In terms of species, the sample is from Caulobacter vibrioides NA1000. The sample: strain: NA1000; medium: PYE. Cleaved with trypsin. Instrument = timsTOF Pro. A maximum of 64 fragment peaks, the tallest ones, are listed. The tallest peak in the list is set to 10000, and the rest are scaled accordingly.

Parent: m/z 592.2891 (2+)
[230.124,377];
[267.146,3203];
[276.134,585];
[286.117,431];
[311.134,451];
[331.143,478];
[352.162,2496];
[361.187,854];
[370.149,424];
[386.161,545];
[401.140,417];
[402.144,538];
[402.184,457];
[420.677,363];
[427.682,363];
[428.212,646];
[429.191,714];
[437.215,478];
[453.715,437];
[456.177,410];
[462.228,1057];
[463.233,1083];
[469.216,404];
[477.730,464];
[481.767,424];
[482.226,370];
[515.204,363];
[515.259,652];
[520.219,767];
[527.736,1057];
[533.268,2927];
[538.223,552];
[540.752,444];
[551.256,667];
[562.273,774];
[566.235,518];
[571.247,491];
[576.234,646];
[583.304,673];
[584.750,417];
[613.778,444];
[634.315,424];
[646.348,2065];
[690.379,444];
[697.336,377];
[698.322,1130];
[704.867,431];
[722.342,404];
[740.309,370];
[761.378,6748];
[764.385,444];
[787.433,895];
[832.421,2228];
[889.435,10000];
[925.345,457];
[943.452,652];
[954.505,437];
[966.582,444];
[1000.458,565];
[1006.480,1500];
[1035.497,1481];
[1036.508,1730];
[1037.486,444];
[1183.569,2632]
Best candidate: FFGADLATADR (confident)
Calculated mass: 1182.5669 Da
Intensity explained: 59%
Organism: Caulobacter vibrioides
Measured neutral mass: 1182.564 Da
Residues the ladder does not order: A9-R11
Peak labels: y9 = 889.435, y7 = 761.378, a2 = 267.146, y5 = 533.268, precursor = 1183.569, b3 = 352.162, y8 = 832.421, y6 = 646.348, y10 = 1036.508, y4 = 462.228, y3 = 361.187, b5-H2O = 520.219, y5-H2O = 515.259, FGA internal = 276.134, b5 = 538.223, b7 = 722.342